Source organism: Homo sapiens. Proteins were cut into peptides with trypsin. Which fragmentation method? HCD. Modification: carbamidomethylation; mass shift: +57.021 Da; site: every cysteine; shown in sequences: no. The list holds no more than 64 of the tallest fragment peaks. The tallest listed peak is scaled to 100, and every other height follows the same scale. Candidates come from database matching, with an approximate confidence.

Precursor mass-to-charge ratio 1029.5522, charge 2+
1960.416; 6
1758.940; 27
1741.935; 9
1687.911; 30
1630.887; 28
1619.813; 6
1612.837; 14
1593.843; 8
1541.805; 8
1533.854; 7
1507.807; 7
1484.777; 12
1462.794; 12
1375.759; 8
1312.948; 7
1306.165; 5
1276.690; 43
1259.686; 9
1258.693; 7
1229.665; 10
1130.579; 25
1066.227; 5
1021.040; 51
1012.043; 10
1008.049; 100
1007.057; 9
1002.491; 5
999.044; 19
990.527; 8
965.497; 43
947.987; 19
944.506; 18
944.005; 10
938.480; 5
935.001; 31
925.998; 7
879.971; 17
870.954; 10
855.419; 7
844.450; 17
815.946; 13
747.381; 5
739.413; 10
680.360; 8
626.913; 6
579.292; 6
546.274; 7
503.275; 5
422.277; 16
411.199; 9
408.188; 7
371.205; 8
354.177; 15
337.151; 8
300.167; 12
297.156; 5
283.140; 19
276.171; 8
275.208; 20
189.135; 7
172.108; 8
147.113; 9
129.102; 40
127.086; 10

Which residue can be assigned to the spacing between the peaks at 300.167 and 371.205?
The step is 71.038; alanine (A) has residue mass 71.037 and matches it.

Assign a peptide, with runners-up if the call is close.
(+43.01)-KQAGPASVPLRTEEEFKK
Reliability: firm
Lower-ranked matches: n/a

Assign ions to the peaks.
  1021.040 parent-NH3^2
  1276.690 y_10
  129.102 y_1-H2O
  935.001 y_17-H2O^2
  1687.911 y_15
  1630.887 y_14
  1758.940 y_16
  275.208 y_2
  283.140 b_2-NH3
  947.987 b_17-NH3^2
  944.506 y_17^2 iso1
  879.971 y_16^2
  844.450 y_15^2
  422.277 y_3
  354.177 b_3-NH3
  815.946 y_14^2
  1462.794 y_12
  300.167 b_2
  944.005 y_17^2
  411.199 b_4-NH3
  1259.686 y_10-H2O iso1
  147.113 y_1
  371.205 b_3
  276.171 internal FK
  172.108 b_1
  1375.759 y_11
  680.360 y_5
  1258.693 y_10-H2O
  579.292 b_6-NH3
  1619.813 b_15-NH3
  297.156 internal AGPA

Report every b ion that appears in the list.
b1, b2 and b3.